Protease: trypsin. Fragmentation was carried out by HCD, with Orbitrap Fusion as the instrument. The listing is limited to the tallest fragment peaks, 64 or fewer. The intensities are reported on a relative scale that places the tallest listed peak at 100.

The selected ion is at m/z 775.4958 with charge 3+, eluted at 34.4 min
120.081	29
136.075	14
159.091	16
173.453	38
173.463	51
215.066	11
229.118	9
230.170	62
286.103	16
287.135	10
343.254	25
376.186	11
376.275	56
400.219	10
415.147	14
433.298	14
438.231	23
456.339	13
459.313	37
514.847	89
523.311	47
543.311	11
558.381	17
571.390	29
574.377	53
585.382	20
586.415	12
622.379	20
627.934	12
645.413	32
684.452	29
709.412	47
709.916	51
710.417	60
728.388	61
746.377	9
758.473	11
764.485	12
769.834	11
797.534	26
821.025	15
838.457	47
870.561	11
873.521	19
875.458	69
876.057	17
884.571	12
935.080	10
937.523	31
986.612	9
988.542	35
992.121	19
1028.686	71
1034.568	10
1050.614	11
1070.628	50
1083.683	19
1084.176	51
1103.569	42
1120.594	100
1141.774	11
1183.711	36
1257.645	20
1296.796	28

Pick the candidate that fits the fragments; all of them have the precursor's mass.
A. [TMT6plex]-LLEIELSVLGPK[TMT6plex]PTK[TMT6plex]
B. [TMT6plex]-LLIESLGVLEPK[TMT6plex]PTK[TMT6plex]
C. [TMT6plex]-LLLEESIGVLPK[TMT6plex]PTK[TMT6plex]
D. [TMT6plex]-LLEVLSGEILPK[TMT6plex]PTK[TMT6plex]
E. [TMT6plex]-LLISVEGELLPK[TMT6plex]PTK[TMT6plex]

D ([TMT6plex]-LLEVLSGEILPK[TMT6plex]PTK[TMT6plex]).

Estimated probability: 99%
Identified fragments:
mz,ion
230.170,tag ion
343.254,b1
376.275,y1
456.339,b2
459.313,y2-18
514.847,y5(2+)
571.390,y6(2+)
574.377,y3
585.382,b3
627.934,y7(2+)
684.452,b4
764.485,y10(2+)
769.834,p-17(3+)
797.534,b5
821.025,y11(2+)
870.561,y12(2+)
876.057,b12(2+)
884.571,b6
935.080,y13(2+)
1028.686,y5
1070.628,b8
1141.774,y6
1183.711,b9
1296.796,b10